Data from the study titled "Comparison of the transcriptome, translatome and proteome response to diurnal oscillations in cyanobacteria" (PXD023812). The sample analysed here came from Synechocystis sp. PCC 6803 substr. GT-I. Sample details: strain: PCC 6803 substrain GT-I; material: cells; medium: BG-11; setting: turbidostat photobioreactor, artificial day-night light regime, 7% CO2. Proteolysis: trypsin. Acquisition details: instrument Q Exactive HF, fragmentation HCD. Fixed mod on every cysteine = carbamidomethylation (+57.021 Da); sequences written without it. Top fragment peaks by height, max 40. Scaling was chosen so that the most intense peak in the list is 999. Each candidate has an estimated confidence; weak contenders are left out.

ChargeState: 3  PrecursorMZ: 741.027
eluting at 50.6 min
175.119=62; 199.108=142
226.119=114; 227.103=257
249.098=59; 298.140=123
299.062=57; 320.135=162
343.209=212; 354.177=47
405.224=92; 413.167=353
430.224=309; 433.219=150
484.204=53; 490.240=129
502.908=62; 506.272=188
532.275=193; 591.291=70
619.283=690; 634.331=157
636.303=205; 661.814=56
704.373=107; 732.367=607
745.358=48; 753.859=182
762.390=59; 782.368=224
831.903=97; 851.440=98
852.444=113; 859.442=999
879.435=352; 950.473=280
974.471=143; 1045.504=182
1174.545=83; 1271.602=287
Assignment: (pyro)-QHALGEIFAPEADPQQYPAR [confident, 99%]
Modifications: cyclisation to pyroglutamate on the N-terminus | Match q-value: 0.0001 | Source protein: 6-phosphogluconolactonase (pgl, P74618) | Organism: Synechocystis sp. | Precursor neutral mass: 2220.059 Da | Order taken from the database: Q1-H2, P18-A19
Assignments: 175.12 [y1], 199.11 [int(PE-CO)], 226.12 [int(PQ)], 227.10 [int(PE)], 249.10 [b2], 298.14 [int(APE)], 320.14 [b3], 343.21 [y3], 354.18 [int(PQQ)], 405.22 [a4], 413.17 [int(PEAD)], 430.22 [y7(2+)], 433.22 [b4], 490.24 [b5], 506.27 [y4], 591.29 [a6], 619.28 [b6], 634.33 [y5], 636.30 [y11(2+)], 704.37 [a7], 732.37 [b7], 745.36 [y13(2+)], 762.39 [y6], 851.44 [a8], 859.44 [y7], 879.44 [b8], 950.47 [b9], 974.47 [y8], 1045.50 [y9], 1174.55 [y10], 1271.60 [y11]